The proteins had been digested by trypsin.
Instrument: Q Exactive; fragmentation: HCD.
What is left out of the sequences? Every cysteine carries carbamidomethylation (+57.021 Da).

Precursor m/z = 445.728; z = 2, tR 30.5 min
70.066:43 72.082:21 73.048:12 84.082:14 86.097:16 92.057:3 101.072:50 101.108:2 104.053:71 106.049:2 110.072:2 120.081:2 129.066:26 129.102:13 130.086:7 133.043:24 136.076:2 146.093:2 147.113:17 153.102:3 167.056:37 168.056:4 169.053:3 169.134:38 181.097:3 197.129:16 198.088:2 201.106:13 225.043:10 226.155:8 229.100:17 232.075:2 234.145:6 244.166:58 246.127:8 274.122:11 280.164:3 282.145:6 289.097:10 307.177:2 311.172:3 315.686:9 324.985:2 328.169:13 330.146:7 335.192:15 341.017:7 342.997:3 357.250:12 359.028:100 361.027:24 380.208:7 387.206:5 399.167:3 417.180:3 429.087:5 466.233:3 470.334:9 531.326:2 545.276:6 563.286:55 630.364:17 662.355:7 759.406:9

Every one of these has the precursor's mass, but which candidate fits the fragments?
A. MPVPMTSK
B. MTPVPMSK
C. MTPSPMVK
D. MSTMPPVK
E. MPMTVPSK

A, MPVPMTSK.

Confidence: 0.99
Fragment annotation:
70.066	imm(P)
72.082	imm(V)
84.082	imm(K-17)
101.108	imm(K)
104.053	imm(M)
129.102	y1-18
130.086	y1-17
147.113	y1
201.106	a2
229.100	b2
234.145	y2
282.145	y5(2+)
328.169	b3
330.146	PMT internal
335.192	y3
380.208	y7(2+)
417.180	PMTS internal
466.233	y4
545.276	y5-18
563.286	y5
662.355	y6
759.406	y7